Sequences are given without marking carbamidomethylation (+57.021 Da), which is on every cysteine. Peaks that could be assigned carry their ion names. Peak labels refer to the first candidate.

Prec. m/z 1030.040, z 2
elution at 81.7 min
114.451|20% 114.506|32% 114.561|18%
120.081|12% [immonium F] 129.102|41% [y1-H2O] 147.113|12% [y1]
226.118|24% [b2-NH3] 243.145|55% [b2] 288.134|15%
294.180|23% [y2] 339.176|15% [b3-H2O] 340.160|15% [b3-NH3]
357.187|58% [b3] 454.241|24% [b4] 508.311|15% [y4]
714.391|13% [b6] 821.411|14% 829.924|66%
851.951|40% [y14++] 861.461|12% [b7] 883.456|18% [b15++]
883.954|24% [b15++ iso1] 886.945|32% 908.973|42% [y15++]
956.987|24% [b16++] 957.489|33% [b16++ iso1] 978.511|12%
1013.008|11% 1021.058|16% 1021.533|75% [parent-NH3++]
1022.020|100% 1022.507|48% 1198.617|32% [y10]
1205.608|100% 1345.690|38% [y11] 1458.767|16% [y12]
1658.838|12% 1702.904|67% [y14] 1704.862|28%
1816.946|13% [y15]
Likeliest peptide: NKNPFLFGSNRFETLFK - 99%
PTMs: none
Formula: C97H143N25O25

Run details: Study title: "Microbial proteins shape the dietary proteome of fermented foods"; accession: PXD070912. Metaproteomic survey of 17 fermented foods, each analysed in triplicate, to measure how much microbial protein contributes to the food proteome. This subset holds three tempeh runs. Sample conditions: material: tempeh; extract: SDS lysate, S-Trap tryptic peptides. The proteins had been digested by trypsin. Instrument: Orbitrap Exploris 480 (fragmentation by HCD).